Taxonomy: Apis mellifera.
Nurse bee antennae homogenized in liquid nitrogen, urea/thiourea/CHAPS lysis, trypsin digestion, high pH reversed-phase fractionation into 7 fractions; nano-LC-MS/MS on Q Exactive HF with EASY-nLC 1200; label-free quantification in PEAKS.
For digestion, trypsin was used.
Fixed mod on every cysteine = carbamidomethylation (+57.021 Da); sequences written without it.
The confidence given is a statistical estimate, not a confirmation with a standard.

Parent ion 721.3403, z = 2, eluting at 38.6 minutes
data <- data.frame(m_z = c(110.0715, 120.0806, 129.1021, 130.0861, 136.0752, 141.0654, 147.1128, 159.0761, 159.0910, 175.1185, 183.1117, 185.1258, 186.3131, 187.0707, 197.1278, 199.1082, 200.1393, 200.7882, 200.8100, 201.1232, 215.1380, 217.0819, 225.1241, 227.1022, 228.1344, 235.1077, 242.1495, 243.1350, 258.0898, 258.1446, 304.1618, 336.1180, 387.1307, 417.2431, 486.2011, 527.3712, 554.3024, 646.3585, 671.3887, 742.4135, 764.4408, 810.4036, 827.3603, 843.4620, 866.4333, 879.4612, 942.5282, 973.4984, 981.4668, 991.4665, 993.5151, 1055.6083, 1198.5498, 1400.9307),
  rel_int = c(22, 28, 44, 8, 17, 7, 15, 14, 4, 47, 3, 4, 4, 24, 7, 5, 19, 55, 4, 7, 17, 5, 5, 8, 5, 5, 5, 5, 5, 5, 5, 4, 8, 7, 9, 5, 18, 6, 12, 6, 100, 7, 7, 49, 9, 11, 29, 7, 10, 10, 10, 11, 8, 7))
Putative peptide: ADDFNDPIHLER
Match probability: 99%
Other possibilities: none
Modifications: none
Chemical formula: C62H92N18O22
Calculated monoisotopic mass: 1440.6634 Da
Mass error: +1.9 ppm
Organism: Apis mellifera
Neutral mass: 1440.666 Da
Peaks accounted for: 110.0715 [imm. H], 120.0806 [imm. F], 159.0761 [a(2)], 175.1185 [y(1)], 187.0707 [b(2)], 304.1618 [y(2)], 417.2431 [y(3)], 554.3024 [y(4)], 764.4408 [y(6)], 879.4612 [y(7)], 993.5151 [y(8)]